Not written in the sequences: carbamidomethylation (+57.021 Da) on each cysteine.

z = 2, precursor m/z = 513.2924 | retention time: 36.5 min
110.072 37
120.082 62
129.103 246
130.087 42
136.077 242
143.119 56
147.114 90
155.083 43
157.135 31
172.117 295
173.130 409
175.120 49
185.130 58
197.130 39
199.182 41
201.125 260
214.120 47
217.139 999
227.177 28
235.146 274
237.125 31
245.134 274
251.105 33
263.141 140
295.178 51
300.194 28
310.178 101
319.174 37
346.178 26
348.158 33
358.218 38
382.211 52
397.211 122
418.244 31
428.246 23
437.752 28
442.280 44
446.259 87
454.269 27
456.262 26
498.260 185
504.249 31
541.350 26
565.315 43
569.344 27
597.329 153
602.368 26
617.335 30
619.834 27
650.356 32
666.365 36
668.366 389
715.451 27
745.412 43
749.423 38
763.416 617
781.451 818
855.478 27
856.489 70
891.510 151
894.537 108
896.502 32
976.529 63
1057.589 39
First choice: MIIAVTSYK - 99%
Modifications: none
Theoretical neutral mass: 1024.5627 Da
Precursor mass error: +7.3 ppm
Explained intensity: 62%
Backbone bonds with an ion: 8 of 8
Protein match: Abnormal spindle-like microcephaly-associated protein (ASPM, Q8IZT6)
Protein positions: 1383-1391
Species: Homo sapiens
Neutral mass: 1024.570 Da
Assignments:
y1-H2O 129.103
y1-NH3 130.087
immonium Y 136.077
y1 147.114
internal-IA-CO 157.135
internal-VT-CO 173.130
internal-IA 185.130
internal-II-CO 199.182
internal-VT 201.125
a2 217.139
internal-II 227.177
b2 245.134
internal-SY 251.105
y2 310.178
b3 358.218
y3 397.211
y4 498.260
y5 597.329
y6-H2O 650.356
y6 668.366
y7 781.451
y8 894.537

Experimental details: Derived from Homo sapiens. Proteins were proteolysed with trypsin. Fragmentation used: HCD.